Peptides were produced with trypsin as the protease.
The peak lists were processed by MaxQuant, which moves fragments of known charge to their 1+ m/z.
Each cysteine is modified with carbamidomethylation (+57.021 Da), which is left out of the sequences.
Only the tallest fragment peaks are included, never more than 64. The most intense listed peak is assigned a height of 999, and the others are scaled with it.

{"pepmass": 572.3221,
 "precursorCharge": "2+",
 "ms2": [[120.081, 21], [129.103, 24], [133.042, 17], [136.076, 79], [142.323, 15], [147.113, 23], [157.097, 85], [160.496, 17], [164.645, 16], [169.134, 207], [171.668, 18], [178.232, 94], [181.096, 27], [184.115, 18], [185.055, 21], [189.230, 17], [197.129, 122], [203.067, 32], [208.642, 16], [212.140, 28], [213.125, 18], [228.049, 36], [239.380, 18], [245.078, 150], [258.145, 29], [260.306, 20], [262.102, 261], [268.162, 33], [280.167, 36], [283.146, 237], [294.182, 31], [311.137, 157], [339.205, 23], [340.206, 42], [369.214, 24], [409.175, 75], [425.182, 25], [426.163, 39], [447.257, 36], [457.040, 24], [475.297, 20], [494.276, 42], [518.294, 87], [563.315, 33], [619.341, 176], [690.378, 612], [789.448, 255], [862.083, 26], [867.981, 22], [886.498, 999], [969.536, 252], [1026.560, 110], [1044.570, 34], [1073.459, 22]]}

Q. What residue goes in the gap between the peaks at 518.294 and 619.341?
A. The spacing comes out at 101.047. That corresponds to threonine (T), residue mass 101.048.

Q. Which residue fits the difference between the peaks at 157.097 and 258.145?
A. The gap comes to 101.048. The residue that fits is threonine (T), residue mass 101.048.

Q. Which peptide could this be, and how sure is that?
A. VGTPVATASNVK
Probability: 0.99

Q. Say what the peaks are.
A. y9 (886.50), y7 (690.38), y8 (789.45), y10-H2O (969.54), int(PV-CO) (169.13), y6 (619.34), int(PV) (197.13), y11-H2O (1026.56), y5 (518.29), b2 (157.10), y10^2+ (494.28), y4 (447.26), y11 (1044.57), p-H2O^2+ (563.32), b3 (258.15), int(TPVA) (369.21), a2 (129.10), y1 (147.11)